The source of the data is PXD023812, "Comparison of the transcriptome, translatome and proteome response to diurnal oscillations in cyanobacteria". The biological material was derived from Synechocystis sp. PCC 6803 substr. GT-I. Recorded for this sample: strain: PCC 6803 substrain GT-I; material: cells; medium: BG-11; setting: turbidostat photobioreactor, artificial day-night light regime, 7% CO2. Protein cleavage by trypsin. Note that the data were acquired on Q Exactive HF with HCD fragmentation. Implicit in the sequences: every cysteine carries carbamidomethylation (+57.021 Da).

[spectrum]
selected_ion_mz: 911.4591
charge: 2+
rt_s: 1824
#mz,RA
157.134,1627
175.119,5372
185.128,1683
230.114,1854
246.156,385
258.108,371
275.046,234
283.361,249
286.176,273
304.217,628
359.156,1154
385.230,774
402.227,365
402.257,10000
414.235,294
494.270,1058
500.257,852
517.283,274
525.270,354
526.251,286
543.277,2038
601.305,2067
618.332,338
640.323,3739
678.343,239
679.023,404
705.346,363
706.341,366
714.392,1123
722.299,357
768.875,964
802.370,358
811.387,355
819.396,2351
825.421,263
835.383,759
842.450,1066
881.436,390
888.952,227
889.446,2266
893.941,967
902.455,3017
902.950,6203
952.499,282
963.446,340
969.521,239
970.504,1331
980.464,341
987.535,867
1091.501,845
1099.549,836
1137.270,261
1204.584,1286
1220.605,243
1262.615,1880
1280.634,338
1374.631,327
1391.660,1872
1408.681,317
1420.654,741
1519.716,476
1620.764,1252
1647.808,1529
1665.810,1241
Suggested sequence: AITQEYEQQITDARR
Match confidence: firm
Close rivals: nothing close
Modifications: none
Calculated monoisotopic mass: 1820.9017 Da
Error: +1.1 ppm
Share of listed intensity explained: 86%
Bonds covered: 12 of 14
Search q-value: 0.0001
Species: Synechocystis sp.
Residues whose order the peaks leave open: A1-I2, A13-R14
Interpreted peaks:
* 157.134 = a2
* 175.119 = y1
* 185.128 = b2
* 230.114 = int(TQ)
* 258.108 = int(QE)
* 286.176 = b3
* 359.156 = int(TQE)
* 385.230 = y3-NH3
* 402.257 = y3
* 414.235 = b4
* 494.270 = y8++
* 500.257 = y4-NH3
* 517.283 = y4
* 525.270 = b5-H2O
* 526.251 = b5-NH3
* 543.277 = b5
* 601.305 = y5-NH3
* 618.332 = y5
* 640.323 = y10++
* 678.343 = a6
* 706.341 = b6
* 714.392 = y6-NH3
* 768.875 = y12++
* 819.396 = y13++
* 835.383 = b7
* 842.450 = y7-NH3
* 902.455 = parent-H2O++
* 902.950 = parent-NH3++
* 963.446 = b8
* 969.521 = y8-H2O
* 970.504 = y8-NH3
* 987.535 = y8
* 1091.501 = b9
* 1099.549 = y9-NH3
* 1204.584 = b10
* 1262.615 = y10-NH3
* 1391.660 = y11-NH3
* 1408.681 = y11
* 1420.654 = b12
* 1519.716 = y12-NH3
* 1620.764 = y13-NH3
* 1647.808 = b14